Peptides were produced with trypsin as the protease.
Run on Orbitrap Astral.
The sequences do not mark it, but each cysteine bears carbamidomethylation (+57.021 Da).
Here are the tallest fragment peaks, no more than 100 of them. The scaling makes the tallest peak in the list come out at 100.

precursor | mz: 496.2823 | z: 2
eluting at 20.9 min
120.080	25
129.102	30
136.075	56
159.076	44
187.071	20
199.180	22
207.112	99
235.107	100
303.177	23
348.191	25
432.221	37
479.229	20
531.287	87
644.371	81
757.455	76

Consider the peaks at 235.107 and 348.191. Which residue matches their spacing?
Observed difference: 113.084. Matching residue: leucine or isoleucine (L/I). Residue mass: 113.084.

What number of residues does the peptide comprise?
It contains 8 residues.

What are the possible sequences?
AYLIVEQR (prob. 99%)

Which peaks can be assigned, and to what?
136.075 (immonium Y) | 207.112 (a2) | 235.107 (b2) | 303.177 (y2) | 348.191 (b3) | 432.221 (y3) | 531.287 (y4) | 644.371 (y5) | 757.455 (y6)

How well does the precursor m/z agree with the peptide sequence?
From the calculated m/z, 496.2822, an error of +0.2 ppm follows.

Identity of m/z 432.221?
m/z 432.221 corresponds to y3, i.e. the last 3 residues (EQR), charge 1+.